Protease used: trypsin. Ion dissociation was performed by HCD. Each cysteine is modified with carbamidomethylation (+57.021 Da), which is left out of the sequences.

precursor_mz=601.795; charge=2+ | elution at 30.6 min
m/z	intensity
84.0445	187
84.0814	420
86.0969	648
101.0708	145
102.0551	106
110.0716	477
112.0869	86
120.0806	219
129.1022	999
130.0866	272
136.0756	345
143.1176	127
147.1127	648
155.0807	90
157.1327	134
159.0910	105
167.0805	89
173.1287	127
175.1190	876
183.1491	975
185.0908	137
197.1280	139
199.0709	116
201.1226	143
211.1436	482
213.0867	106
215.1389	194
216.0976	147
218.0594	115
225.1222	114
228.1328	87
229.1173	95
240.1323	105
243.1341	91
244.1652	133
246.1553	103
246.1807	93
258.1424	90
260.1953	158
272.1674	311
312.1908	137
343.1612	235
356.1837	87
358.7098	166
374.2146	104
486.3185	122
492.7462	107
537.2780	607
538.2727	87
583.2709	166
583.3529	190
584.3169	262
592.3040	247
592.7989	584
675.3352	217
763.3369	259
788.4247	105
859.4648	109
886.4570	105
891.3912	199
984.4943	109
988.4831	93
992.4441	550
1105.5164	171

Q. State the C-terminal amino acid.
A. R, arginine.

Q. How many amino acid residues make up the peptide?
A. Residues: 10.

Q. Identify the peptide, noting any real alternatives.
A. PLTQEEMAQR, 99%

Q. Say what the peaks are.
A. 183.15 = a2, 175.12 = y1, 86.10 = immonium L/I, 992.44 = y8, 211.14 = b2, 763.34 = y6, 891.39 = y7, 84.04 = immonium E-H2O, 1105.52 = y9, 101.07 = immonium Q, 312.19 = b3, 102.06 = immonium E, 374.21 = y3, 112.09 = immonium R-NH3

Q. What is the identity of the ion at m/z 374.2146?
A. m/z: 374.2146 | Ion: y3 | Description: the last 3 residues (AQR), charge 1+

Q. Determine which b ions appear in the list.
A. b2 and b3.

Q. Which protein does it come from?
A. Elongation factor-like GTPase 1 (Efl1, Q8C0D5), residues 432 to 441.